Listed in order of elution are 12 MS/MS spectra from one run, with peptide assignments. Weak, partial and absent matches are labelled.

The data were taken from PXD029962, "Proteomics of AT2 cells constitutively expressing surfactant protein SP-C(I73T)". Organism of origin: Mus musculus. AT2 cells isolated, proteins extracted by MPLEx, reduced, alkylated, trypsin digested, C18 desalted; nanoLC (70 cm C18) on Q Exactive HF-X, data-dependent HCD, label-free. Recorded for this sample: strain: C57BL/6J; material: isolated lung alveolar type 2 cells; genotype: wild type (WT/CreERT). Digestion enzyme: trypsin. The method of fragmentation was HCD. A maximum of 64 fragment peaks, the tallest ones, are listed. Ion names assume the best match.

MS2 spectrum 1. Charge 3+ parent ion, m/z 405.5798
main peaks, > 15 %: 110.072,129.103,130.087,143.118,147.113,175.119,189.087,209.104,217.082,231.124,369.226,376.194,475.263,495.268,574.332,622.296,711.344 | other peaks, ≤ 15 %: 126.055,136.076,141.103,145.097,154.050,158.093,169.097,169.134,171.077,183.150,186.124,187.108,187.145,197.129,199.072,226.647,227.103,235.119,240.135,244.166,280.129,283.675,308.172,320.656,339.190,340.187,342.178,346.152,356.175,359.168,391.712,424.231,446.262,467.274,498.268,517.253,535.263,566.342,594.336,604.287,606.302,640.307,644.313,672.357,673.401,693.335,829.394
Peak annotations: {"175.12": "y1", "376.19": "y3", "475.26": "y4", "574.33": "y5", "673.40": "y6", "158.09": "y1-NH3", "359.17": "y3-NH3", "340.19": "b3-NH3"}
Putative peptide: KVEK(+57.02)VVVSNR (prob. 45%); or K(+57.02)VEKVVVSNR (prob. 25%)
Positional isomers that this scan does not fully resolve.

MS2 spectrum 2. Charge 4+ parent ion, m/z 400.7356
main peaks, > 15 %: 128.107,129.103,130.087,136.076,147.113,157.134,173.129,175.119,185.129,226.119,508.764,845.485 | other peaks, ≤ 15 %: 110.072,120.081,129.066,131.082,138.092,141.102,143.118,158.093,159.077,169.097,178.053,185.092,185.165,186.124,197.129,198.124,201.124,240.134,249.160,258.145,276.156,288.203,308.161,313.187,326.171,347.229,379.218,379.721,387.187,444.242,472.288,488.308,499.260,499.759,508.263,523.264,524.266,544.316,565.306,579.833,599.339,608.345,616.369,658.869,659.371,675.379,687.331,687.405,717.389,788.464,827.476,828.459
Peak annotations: {"147.11": "y1", "347.23": "y3", "675.38": "y6", "788.46": "y7", "845.49": "y8", "544.32": "y10++", "579.83": "y11++", "608.35": "y12++", "658.87": "y13++", "185.13": "b2", "129.10": "y1-H2O", "130.09": "y1-NH3", "444.24": "y4-H2O", "827.48": "y8-H2O", "828.46": "y8-NH3", "599.34": "y12-H2O++", "157.13": "a2", "240.13": "internal VTG-H2O", "258.15": "internal VTG", "659.37": "y13++ iso1"}
Putative peptide: ALVTGAGK(+57.02)GIGRDTVK (prob. 75%)

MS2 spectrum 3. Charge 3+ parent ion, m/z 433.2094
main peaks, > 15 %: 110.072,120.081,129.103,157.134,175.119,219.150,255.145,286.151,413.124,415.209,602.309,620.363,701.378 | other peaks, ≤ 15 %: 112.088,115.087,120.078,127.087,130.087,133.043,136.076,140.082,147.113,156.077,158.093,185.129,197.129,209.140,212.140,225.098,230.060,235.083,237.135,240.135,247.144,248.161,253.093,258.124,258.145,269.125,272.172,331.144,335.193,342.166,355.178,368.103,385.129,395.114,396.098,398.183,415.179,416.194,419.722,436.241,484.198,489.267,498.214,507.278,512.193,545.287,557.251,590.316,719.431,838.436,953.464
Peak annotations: {"175.12": "y1", "272.17": "y2", "545.29": "y4", "602.31": "y5", "701.38": "y6", "838.44": "y7", "419.72": "y7++", "953.46": "y8", "557.25": "y9++", "185.13": "b2", "158.09": "y1-NH3", "255.15": "y2-NH3", "415.18": "y3-NH3", "157.13": "a2", "209.14": "internal HV-CO", "225.10": "internal N(+0.98)H-CO", "237.14": "internal HV", "253.09": "internal N(+0.98)H", "331.14": "internal GLC(+57.02)", "413.12": "internal C(+57.02)N(+0.98)H", "512.19": "internal C(+57.02)N(+0.98)HV", "110.07": "immonium H", "112.09": "immonium R-NH3", "133.04": "immonium C(cam)"}
Putative peptide: AIC(+57.02)N(+0.98)HVGLC(+57.02)PR (prob. 99%)
Monoisotopic mass: 1296.6067 Da | Bond coverage: 8 of 10 | Organism: Mus musculus

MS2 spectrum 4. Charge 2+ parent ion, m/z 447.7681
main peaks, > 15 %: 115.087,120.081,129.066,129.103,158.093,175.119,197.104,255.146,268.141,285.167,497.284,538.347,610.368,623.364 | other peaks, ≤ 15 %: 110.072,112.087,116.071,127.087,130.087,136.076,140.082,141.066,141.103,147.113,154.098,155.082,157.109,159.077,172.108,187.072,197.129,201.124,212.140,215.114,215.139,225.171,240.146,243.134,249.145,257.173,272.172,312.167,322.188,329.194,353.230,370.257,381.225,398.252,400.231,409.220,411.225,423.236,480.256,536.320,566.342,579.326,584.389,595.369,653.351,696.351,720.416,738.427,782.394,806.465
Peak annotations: {"175.12": "y1", "272.17": "y2", "329.19": "y3", "400.23": "y4", "497.28": "y5", "249.15": "y5++", "610.37": "y6", "129.07": "b2", "285.17": "b3", "398.25": "b4", "566.34": "b6", "623.36": "b7", "720.42": "b8", "157.11": "y1-H2O", "158.09": "y1-NH3", "255.15": "y2-NH3", "312.17": "y3-NH3", "480.26": "y5-NH3", "806.47": "y8-NH3", "268.14": "b3-NH3", "381.23": "b4-NH3", "257.17": "a3", "370.26": "a4", "538.35": "a6", "595.37": "a7", "127.09": "internal GP-CO", "155.08": "internal GP", "112.09": "immonium R-NH3"}
Putative peptide: AGRLPAGPR (prob. 99%)
Monoisotopic mass: 893.5195 Da | Bond coverage: 7 of 8 | Organism: Mus musculus

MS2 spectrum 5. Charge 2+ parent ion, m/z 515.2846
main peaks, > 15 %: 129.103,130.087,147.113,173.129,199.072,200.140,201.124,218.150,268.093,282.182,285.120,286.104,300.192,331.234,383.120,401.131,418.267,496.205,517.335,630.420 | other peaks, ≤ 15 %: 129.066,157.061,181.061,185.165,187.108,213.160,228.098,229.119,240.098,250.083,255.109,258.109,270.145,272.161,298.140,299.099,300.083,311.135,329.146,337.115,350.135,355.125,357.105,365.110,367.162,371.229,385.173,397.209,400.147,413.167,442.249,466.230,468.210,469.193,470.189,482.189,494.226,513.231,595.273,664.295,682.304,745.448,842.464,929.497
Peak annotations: {"147.11": "y1", "218.15": "y2", "331.23": "y3", "418.27": "y4", "517.34": "y5", "630.42": "y6", "745.45": "y7", "285.12": "b3", "400.15": "b4", "513.23": "b5", "129.10": "y1-H2O", "130.09": "y1-NH3", "200.14": "y2-H2O", "201.12": "y2-NH3", "929.50": "y9-NH3", "181.06": "b2-NH3", "268.09": "b3-NH3", "383.12": "b4-NH3", "496.21": "b5-NH3", "595.27": "b6-NH3", "682.30": "b7-NH3", "185.17": "internal LV-CO", "187.11": "internal VS", "213.16": "internal LV", "229.12": "internal DL", "272.16": "internal SLA", "282.18": "internal LVS-H2O", "300.19": "internal LVS", "371.23": "internal VSLA"}
Putative peptide: T(-18.01)NSDLVSLAK (prob. 70%); or TNS(-18.01)DLVSLAK (prob. 20%)
Positional isomers that this scan does not fully resolve.
Organism: Mus musculus

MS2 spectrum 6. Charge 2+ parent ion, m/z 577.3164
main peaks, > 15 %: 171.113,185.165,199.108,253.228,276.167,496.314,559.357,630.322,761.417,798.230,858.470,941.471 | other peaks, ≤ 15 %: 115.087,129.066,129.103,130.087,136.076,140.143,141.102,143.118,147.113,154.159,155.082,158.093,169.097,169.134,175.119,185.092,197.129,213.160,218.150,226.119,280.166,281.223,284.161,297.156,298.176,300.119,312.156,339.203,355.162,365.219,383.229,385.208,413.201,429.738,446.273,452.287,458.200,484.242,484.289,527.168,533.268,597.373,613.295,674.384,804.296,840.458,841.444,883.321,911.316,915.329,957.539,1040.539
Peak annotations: {"175.12": "y1", "276.17": "y2", "533.27": "y4", "630.32": "y5", "941.47": "y8", "1040.54": "y9", "213.16": "b2", "158.09": "y1-NH3", "613.30": "y5-NH3", "185.17": "a2", "312.16": "internal DT(-18.01)L", "339.20": "internal LPQ", "355.16": "internal PQE"}
Putative peptide: LVDT(-18.01)LPQETR (prob. 60%); or LVD(-18.01)TLPQETR (prob. 30%)
Positional isomers that this scan does not fully resolve.
Organism: Mus musculus

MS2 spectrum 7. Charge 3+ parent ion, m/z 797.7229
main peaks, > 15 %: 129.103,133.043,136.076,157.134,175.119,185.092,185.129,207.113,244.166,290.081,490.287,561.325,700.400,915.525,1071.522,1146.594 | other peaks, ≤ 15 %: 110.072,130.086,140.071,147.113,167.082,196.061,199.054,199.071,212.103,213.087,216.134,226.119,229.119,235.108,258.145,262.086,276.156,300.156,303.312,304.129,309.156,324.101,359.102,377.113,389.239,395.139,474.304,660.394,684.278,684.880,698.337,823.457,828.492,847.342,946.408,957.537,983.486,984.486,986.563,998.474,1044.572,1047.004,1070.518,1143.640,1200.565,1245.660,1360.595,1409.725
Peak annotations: {"175.12": "y1", "474.30": "y4", "700.40": "y6", "828.49": "y7", "915.53": "y8", "986.56": "y9", "1146.59": "y10", "1245.66": "y11", "185.13": "b2", "300.16": "b3", "157.13": "a2", "309.16": "internal PPN", "684.28": "internal PPNTNC(+57.02)", "133.04": "immonium C(cam)", "136.08": "immonium Y"}
Putative peptide: ALDPPNTNC(+57.02)YVC(+57.02)ASKPEVTVR (prob. 99%)
Monoisotopic mass: 2390.1359 Da | Bond coverage: 10 of 20 | Organism: Mus musculus

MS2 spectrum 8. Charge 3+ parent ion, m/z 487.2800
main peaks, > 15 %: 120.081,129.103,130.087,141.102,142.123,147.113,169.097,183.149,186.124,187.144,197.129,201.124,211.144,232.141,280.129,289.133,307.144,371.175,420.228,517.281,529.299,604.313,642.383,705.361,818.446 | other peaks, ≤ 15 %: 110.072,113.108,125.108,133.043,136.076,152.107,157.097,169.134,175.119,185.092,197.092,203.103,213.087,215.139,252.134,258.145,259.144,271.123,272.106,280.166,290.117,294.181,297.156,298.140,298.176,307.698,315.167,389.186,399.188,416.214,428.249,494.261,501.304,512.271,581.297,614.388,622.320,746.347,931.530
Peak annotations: {"147.11": "y1", "307.14": "y2", "420.23": "y3", "517.28": "y4", "259.14": "y4++", "604.31": "y5", "705.36": "y6", "818.45": "y7", "931.53": "y8", "215.14": "b2", "529.30": "b4", "642.38": "b5", "129.10": "y1-H2O", "130.09": "y1-NH3", "289.13": "y2-H2O", "290.12": "y2-NH3", "197.13": "b2-H2O", "512.27": "b4-NH3", "187.14": "a2", "501.30": "a4", "614.39": "a5", "157.10": "internal SP-CO", "183.15": "internal PL-CO", "185.09": "internal SP", "211.14": "internal PL", "280.17": "internal SPL-H2O", "297.16": "internal EK(+57.02)-H2O", "298.18": "internal SPL", "315.17": "internal EK(+57.02)", "371.18": "internal PLC(+57.02)", "416.21": "internal TEK(+57.02)", "428.25": "internal EK(+57.02)I", "133.04": "immonium C(cam)"}
Putative peptide: LTEK(+57.02)ILTSPLC(+57.02)K (prob. 65%); or LTE(+57.02)KILTSPLC(+57.02)K (prob. 5%)
Positional isomers that this scan does not fully resolve.

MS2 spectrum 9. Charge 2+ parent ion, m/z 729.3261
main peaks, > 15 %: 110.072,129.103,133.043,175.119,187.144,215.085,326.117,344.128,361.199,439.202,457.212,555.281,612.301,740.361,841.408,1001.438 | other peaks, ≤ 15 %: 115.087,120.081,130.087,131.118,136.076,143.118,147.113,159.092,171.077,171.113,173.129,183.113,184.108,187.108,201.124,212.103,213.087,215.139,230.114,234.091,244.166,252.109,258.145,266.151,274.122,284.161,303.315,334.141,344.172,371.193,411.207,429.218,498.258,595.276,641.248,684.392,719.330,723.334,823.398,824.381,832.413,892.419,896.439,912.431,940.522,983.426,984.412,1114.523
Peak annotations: {"175.12": "y1", "361.20": "y2", "498.26": "y3", "555.28": "y4", "612.30": "y5", "740.36": "y6", "841.41": "y7", "1001.44": "y8", "1114.52": "y9", "344.13": "b3", "457.21": "b4", "344.17": "y2-NH3", "595.28": "y5-NH3", "723.33": "y6-NH3", "823.40": "y7-H2O", "824.38": "y7-NH3", "983.43": "y8-H2O", "984.41": "y8-NH3", "326.12": "b3-H2O", "439.20": "b4-H2O", "215.09": "a2", "429.22": "a4", "173.13": "internal VT-CO", "183.11": "internal VT-H2O", "187.14": "internal TL-CO", "201.12": "internal VT", "212.10": "internal TQ-H2O", "215.14": "internal TL", "230.11": "internal TQ", "252.11": "internal GGH", "274.12": "internal LC(+57.02)", "110.07": "immonium H", "133.04": "immonium C(cam)", "159.09": "immonium W"}
Putative peptide: C(+39.99)VTLC(+57.02)TQGGHWR (prob. 70%)

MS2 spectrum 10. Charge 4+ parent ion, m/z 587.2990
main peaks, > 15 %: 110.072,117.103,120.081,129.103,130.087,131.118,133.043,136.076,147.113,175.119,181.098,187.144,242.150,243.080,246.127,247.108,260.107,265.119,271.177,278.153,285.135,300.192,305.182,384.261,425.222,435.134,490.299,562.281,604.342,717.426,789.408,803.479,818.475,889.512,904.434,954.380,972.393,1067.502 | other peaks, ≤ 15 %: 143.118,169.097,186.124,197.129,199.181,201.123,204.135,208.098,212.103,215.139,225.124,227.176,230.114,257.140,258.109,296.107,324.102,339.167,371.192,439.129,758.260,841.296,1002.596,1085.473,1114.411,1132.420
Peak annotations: {"147.11": "y1", "204.14": "y2", "305.18": "y3", "490.30": "y4", "604.34": "y5", "717.43": "y6", "818.48": "y7", "889.51": "y8", "1002.60": "y9", "260.11": "b2", "129.10": "y1-H2O", "130.09": "y1-NH3", "186.12": "y2-H2O", "110.07": "immonium H", "133.04": "immonium C(cam)"}
Putative peptide: VC(+57.02)IDSEHSSDTLLATLNK(+57.02)TGK (prob. 90%)
Monoisotopic mass: 2345.1533 Da | Bond coverage: 10 of 20 | Organism: Mus musculus

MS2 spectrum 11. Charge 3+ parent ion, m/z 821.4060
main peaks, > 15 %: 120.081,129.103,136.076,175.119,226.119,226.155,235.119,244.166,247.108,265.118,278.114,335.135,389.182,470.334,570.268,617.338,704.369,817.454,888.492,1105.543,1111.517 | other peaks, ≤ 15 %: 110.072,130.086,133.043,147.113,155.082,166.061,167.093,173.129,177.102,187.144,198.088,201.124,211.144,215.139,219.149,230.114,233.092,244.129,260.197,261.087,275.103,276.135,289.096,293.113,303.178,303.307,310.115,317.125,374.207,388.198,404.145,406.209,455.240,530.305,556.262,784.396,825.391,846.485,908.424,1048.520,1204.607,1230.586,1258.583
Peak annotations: {"175.12": "y1", "303.18": "y2", "530.31": "y4", "617.34": "y5", "704.37": "y6", "817.45": "y7", "888.49": "y8", "1048.52": "y9", "1105.54": "y10", "1204.61": "y11", "455.24": "b3", "570.27": "b4", "825.39": "b7", "1111.52": "b10", "556.26": "b10++", "1258.58": "b11", "908.42": "b8-H2O", "1230.59": "a11", "289.10": "internal GC(+57.02)A", "110.07": "immonium H", "120.08": "immonium F", "133.04": "immonium C(cam)"}
Putative peptide: FLH(+57.02)DPSATQGFVGC(+57.02)ALSSNIQR (prob. 50%); or (+57.02)-FLHDPSATQGFVGC(+57.02)ALSSNIQR (prob. 25%)
Positional isomers that this scan does not fully resolve.

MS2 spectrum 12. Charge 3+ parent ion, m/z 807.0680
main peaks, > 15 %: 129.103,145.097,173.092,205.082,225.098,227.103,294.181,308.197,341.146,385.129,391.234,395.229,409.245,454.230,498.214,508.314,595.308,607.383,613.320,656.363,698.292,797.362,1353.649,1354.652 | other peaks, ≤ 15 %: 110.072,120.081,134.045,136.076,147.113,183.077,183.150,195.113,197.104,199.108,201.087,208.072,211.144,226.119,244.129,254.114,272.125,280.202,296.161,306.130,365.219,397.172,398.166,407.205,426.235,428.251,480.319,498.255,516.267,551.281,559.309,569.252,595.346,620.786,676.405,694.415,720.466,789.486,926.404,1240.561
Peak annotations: {"134.05": "y1", "205.08": "y2", "306.13": "y3", "516.27": "y5", "613.32": "y6", "225.10": "b2", "385.13": "b3", "498.21": "b4", "569.25": "b5", "698.29": "b6", "797.36": "b7", "926.40": "b8", "1240.56": "b11", "620.79": "b11++", "1353.65": "b12", "498.26": "y5-H2O", "595.31": "y6-H2O", "197.10": "a2", "308.20": "internal LPP", "341.15": "internal PEN", "409.25": "internal PPLT", "428.25": "internal KDAI", "454.23": "internal IPEN", "551.28": "internal PENLP", "110.07": "immonium H", "1354.65": "b12 iso1"}
Putative peptide: SHC(+57.02)IAEVEKDAIPENLPPLTAD (prob. 99%)
Monoisotopic mass: 2418.1737 Da | Bond coverage: 14 of 21 | Organism: Bos taurus